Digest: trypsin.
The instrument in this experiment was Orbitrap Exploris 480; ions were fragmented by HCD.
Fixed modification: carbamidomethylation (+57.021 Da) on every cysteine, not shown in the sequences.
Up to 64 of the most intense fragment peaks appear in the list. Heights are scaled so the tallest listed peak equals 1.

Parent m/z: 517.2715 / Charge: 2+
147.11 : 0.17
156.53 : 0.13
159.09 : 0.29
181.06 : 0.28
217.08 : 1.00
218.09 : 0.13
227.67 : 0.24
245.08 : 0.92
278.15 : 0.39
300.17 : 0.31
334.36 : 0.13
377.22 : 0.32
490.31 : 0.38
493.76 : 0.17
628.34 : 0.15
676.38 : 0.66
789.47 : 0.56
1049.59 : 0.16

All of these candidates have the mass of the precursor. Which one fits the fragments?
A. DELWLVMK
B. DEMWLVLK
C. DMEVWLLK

A = DELWLVMK. Matched b and y fragment ions: 7 for A, 3 for B and 1 for C.

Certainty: 0.99
Peak labels:
ion	m/z
y1	147.11
imm(W)	159.09
a2	217.08
b2	245.08
y2	278.15
internal LW	300.17
y3	377.22
y4	490.31
y5	676.38
y6	789.47